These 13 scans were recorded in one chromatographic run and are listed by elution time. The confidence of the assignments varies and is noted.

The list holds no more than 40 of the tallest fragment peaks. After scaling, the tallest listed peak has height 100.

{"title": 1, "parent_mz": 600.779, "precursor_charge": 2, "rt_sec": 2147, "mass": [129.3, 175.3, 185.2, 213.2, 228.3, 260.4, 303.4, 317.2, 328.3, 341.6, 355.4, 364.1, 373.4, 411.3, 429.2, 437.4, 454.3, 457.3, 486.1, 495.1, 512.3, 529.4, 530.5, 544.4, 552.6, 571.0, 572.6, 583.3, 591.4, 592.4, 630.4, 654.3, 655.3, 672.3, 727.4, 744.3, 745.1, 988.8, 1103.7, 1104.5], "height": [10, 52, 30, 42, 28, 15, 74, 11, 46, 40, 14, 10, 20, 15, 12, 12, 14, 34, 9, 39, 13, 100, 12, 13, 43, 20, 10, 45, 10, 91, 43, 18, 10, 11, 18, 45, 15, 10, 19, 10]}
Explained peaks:
mz,ion
175.3,y1
185.2,a2
213.2,b2
303.4,y2
328.3,b3
364.1,y6-H2O^2
429.2,a4
437.4,y7^2
457.3,b4
486.1,y8-H2O^2
495.1,y8^2
512.3,y4-NH3
529.4,y4
530.5,y4+i
552.6,y9^2
630.4,y5
654.3,b6-H2O
672.3,b6
744.3,y6
988.8,y8
1103.7,y9
1104.5,y9+i
Proposed peptide: PDDENTPEKR
Certainty: very strong, 99%
Backbone bonds with an ion: 8 of 9
Taxon: Mus musculus
Termini: one end was not made by the enzyme
Stretches of unproven order: P7-E8

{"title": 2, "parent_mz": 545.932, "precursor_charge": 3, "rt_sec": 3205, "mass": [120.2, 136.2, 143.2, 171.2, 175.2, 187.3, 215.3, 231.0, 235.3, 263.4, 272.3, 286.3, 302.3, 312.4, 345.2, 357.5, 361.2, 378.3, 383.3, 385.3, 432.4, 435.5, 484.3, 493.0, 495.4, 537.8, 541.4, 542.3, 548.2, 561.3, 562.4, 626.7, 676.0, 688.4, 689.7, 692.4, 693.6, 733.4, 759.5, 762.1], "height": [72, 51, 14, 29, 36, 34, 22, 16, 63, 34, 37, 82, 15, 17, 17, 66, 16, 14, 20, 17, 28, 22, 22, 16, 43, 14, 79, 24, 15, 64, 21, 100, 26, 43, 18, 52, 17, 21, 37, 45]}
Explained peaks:
mz,ion
120.2,imm F
136.2,imm Y
143.2,a2
171.2,b2
175.2,y1
286.3,b3
383.3,y3
385.3,b4
484.3,y4
495.4,y9^2
541.4,y5
542.3,y5+i
548.2,b10^2 or b5
626.7,y11^2
676.0,y12^2
688.4,y6
733.4,y13^2
759.5,y7
762.1,y14^2
Proposed peptide: LGDVYVN[Deamidated]DAFGTAHR
Certainty: strong, 90%
Backbone bonds with an ion: 11 of 14
Stretches of unproven order: Y5-V6, N7-D8, A13-H14

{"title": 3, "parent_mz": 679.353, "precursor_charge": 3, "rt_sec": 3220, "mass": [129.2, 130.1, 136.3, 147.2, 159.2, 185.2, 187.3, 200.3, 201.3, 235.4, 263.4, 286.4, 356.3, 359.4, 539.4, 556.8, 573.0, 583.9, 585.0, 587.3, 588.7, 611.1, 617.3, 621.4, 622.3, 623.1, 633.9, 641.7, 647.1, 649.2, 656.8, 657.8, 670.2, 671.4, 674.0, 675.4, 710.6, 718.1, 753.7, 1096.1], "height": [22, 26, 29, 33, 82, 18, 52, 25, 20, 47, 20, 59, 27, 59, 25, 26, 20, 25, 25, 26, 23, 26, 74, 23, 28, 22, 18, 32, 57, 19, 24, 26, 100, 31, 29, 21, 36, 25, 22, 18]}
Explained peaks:
mz,ion
129.2,y1-H2O
130.1,y1-NH3
147.2,y1
159.2,a2
187.3,b2
200.3,b4^2
286.4,b3
359.4,y3
556.8,y10^2
585.0,y11^2
587.3,y5
617.3,y17^3 or b6
641.7,y12^2
647.1,b12^2
675.4,b13^2
753.7,y14^2
Proposed peptide: SVVLMSHLGRPDGVPMPDK via the M+1 peak
Certainty: strong, 85%
Not ruled out: another sequence or form [very weak, 15%]
Backbone bonds with an ion: 12 of 18
Taxon: Mus musculus
Stretches of unproven order: S1-V2, S6-H7, R10-D12, P15-M16, P17-D18

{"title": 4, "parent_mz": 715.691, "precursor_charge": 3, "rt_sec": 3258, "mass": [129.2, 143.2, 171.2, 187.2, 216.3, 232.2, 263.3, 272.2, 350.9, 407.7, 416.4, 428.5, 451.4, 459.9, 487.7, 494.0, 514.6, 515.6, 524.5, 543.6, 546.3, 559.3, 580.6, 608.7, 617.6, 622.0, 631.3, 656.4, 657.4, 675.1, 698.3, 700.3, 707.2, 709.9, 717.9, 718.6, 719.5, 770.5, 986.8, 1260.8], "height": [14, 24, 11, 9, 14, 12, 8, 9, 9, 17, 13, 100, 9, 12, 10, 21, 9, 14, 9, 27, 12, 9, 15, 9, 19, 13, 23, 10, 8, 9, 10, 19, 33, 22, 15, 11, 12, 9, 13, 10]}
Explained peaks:
mz,ion
216.3,b4^2
232.2,y2
416.4,b8^2
428.5,y4
459.9,b9^2
494.0,y9^2
543.6,y5
580.6,b11^2
617.6,b6
656.4,y6
709.9,precursor-H2O^3
718.6,b7
770.5,y7
986.8,y9
1260.8,b12
Proposed peptide: KAC[Carbamidomethyl]ADATLSQITN[Deamidated]NIDPVGR
Certainty: moderate, 65%
Not ruled out: KAC[Carbamidomethyl]ADATLSQ[Deamidated]ITNNIDPVGR [very weak, 15%]; KAC[Carbamidomethyl]ADATLSQITNN[Deamidated]IDPVGR [very weak, 10%]
Too few site-determining ions to place the modification firmly.
Taxon: Mus musculus

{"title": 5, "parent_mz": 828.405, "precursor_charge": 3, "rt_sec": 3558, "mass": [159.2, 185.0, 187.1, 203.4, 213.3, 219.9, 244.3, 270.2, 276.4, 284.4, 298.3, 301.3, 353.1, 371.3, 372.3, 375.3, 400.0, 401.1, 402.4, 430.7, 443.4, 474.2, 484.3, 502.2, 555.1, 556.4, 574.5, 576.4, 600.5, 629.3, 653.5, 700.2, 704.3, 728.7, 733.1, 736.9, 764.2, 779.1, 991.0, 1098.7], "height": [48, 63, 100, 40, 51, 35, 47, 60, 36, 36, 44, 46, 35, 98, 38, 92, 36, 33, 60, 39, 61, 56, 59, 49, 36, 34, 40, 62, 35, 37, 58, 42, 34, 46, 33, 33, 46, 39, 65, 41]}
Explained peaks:
mz,ion
159.2,imm W
187.1,b2
276.4,y2
375.3,y3
474.2,y4
502.2,b5
764.2,y14^2
991.0,y18^2
Proposed peptide: GETTLWNPGC[Carbamidomethyl]DHAGIATQVVVEK via the M+1 peak
Certainty: moderate, 75%
Not ruled out: another sequence or form [very weak, 25%]

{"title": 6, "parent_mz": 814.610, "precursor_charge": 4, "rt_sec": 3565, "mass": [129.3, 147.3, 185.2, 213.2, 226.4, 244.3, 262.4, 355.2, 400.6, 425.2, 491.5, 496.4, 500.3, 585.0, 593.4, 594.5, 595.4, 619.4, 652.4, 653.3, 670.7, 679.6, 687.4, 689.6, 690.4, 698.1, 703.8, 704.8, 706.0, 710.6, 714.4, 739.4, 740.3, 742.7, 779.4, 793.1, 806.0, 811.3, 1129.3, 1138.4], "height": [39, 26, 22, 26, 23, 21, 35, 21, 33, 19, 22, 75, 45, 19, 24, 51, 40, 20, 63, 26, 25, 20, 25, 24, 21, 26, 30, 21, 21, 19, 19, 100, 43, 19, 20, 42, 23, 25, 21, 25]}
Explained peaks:
mz,ion
129.3,y1-H2O
147.3,y1
262.4,y2
491.5,y9^2
496.4,y4
595.4,y5
652.4,y6
653.3,y6+i
687.4,b6
689.6,b11^2
714.4,y13^2
739.4,y7
740.3,y7+i
Proposed peptide: M[Oxidation]TVAHMWFDNQIHEADTTENQSGVSFDK via the M+1 peak
Certainty: moderate, 65%
Not ruled out: M[Oxidation]TVAHMWFDN[Deamidated]QIHEADTTENQSGVSFDK [very weak, 10%]; M[Oxidation]TVAHMWFDNQ[Deamidated]IHEADTTENQSGVSFDK [very weak, 5%]; another sequence or form [very weak, 20%]

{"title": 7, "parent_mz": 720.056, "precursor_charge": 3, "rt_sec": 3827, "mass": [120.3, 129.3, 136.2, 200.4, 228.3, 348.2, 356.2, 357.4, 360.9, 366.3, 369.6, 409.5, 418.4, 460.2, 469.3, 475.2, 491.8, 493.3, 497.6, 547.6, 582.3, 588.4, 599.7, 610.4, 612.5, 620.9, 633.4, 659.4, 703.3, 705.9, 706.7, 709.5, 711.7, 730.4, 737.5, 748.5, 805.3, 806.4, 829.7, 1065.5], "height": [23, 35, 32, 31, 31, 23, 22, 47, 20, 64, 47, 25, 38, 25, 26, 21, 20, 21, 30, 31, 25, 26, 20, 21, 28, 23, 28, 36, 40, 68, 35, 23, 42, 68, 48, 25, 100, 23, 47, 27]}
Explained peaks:
mz,ion
120.3,imm F
228.3,b2
356.2,b3
369.6,b6^2
547.6,b9^2
588.4,y10-H2O^2
620.9,b10^2
633.4,y5
705.9,b12^2
709.5,a6
711.7,y12^2
737.5,b6
748.5,y6
805.3,y7
806.4,y7+i
1065.5,y9
Proposed peptide: NLKPIK[Carbamyl]PMQFLGDEETVR
Certainty: weak, 40%
Not ruled out: another sequence or form [weak, 60%]

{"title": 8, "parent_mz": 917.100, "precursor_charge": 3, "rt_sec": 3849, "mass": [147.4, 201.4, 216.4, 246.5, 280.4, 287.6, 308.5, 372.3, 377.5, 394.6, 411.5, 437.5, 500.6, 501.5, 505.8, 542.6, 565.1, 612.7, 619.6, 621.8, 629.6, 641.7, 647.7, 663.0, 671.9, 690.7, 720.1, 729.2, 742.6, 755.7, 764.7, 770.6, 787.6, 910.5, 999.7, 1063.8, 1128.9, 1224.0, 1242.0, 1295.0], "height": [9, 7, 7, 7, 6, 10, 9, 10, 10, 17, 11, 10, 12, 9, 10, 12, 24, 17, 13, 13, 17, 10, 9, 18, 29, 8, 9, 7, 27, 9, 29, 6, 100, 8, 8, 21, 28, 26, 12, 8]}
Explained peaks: no assignments
Proposed peptide: unidentified

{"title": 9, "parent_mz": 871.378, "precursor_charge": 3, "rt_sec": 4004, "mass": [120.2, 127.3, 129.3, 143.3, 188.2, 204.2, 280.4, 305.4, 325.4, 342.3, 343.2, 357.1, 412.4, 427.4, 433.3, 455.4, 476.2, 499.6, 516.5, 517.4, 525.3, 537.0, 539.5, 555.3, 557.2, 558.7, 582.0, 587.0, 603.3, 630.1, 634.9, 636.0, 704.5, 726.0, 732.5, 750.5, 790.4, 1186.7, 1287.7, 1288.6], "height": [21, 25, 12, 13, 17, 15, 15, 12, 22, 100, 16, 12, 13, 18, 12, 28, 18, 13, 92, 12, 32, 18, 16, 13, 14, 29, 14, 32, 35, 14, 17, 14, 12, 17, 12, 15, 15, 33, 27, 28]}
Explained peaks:
mz,ion
120.2,imm F
476.2,y4
525.3,b9^2
555.3,y5-H2O
582.0,b10^2
587.0,y11^2
630.1,y6
726.0,y13^2
790.4,y7
Proposed peptide: DMHGDSEYNIMFGPDIC[Carbamidomethyl]GPGTKK[Carbamyl]
Certainty: very weak, 20%
Not ruled out: DMHGDSEYNIMFGPDIC[Carbamidomethyl]GPGTK[Carbamyl]K [very weak, 15%]; another sequence or form [moderate, 65%]
Too few site-determining ions to place the modification firmly.

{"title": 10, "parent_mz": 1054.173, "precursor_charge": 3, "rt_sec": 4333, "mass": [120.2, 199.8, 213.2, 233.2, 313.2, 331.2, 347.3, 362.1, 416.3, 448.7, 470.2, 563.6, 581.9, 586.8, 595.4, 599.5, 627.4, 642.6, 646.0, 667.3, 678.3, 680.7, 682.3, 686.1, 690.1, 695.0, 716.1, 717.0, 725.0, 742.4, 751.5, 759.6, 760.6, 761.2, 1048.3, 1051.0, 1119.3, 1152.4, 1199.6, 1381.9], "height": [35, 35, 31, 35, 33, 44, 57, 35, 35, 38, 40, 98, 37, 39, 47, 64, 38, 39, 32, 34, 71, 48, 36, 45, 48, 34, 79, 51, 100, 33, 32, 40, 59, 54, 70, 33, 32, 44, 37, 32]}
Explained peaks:
mz,ion
120.2,imm F
347.3,y3
470.2,b4
563.6,y5
599.5,b5
678.3,y6
725.0,b13^2
760.6,b14^2
1048.3,precursor-H2O^3
1199.6,y22^2
Proposed peptide: GQFHEYQESTIGAAFLTQTVC[Carbamidomethyl]LDDTTVK via the M+1 peak
Certainty: strong, 85%
Not ruled out: another sequence or form [very weak, 15%]
Backbone bonds with an ion: 8 of 27
Taxon: Mus musculus
Stretches of unproven order: G1-H4, Q7-A13, F15-L22, D24-T25, T26-K28

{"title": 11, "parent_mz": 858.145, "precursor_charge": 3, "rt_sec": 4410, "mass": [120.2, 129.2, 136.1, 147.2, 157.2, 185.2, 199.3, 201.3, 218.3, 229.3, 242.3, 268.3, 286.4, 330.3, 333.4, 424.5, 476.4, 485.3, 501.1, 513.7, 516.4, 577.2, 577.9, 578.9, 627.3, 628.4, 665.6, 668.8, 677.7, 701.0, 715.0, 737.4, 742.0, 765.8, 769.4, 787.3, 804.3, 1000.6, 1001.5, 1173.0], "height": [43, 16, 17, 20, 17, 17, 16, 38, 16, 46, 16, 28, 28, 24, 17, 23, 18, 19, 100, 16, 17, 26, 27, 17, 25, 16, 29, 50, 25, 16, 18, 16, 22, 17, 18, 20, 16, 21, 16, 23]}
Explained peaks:
mz,ion
120.2,imm F
129.2,y1-H2O
147.2,y1
201.3,a2
229.3,b2
330.3,b3
476.4,y4
501.1,y9^2
577.2,y5 or b11^2
627.3,b12^2
668.8,b13-H2O^2
677.7,b13^2
701.0,y13-H2O^2
742.0,b14-H2O^2
769.4,b7
804.3,y7
1000.6,y9
1001.5,y9+i
Proposed peptide: VETGILRPGMVVTFAPVNITTEVK via the M+1 peak
Certainty: very weak, 35%
Not ruled out: another sequence or form [moderate, 65%]

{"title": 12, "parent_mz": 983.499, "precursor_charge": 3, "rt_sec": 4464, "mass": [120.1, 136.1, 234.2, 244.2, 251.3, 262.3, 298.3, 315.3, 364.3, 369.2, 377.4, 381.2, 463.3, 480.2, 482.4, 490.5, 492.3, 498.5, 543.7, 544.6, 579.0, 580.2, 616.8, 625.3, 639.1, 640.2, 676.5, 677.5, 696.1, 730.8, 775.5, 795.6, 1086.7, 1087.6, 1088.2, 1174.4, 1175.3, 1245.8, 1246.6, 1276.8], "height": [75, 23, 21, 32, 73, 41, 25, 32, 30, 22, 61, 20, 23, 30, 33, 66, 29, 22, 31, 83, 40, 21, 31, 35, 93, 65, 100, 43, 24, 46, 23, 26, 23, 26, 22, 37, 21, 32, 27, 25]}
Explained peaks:
mz,ion
120.1,imm F
136.1,imm Y
251.3,b2
262.3,y2
364.3,b3
377.4,y3
490.5,y4
492.3,b4
639.1,b11^2
676.5,y6
677.5,y6+i
730.8,b13^2
775.5,y7
795.6,b7
1086.7,y10
1276.8,b11
Proposed peptide: LHLQSTDYGNFLANEASPLTVSVIDDK via the M+1 peak
Certainty: strong, 85%
Not ruled out: another sequence or form [very weak, 15%]
Backbone bonds with an ion: 12 of 26
Taxon: Mus musculus
Stretches of unproven order: L1-H2, S5-D7, Y8-F11, L12-A13, N14-S17, P18-T20, S22-V23, D26-K27

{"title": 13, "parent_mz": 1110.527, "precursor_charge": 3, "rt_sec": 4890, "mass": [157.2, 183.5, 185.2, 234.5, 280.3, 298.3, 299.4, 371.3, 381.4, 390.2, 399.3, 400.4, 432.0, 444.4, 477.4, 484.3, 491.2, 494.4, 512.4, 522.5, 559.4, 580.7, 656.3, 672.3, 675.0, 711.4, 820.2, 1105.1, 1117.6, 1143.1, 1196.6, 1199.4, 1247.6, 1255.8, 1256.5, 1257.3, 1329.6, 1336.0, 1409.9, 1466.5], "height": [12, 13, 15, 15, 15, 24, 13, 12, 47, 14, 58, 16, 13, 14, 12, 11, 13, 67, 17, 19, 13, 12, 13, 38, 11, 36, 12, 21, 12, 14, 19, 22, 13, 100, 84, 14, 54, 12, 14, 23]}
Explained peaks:
mz,ion
157.2,a2
185.2,b2
280.3,b3-H2O
298.3,b3
371.3,a4
381.4,b4-H2O
399.3,b4
400.4,b4+i
477.4,y8^2
494.4,b5-H2O
512.4,b5
672.3,b6
711.4,y6
1143.1,y21^2
1256.5,y23^2
1329.6,y24^2
1409.9,y25^2
1466.5,y26^2
Proposed peptide: SPLTIC[Carbamidomethyl]FPEYTGPSAFTEAVAHIQ[Deamidated]GQYESK
Certainty: weak, 50%
Not ruled out: another sequence or form [weak, 50%]

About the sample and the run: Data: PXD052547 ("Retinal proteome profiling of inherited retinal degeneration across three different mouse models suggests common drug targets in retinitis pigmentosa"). The specimen is from Mus musculus. Conditions of this sample: material: retina; genotype: RhoP23H/WT heterozygous; health: retinitis pigmentosa model (autosomal dominant). Digested with trypsin. Spectra were recorded on Orbitrap Fusion Lumos using HCD fragmentation. Fragment m/z values are accurate only to about 0.5.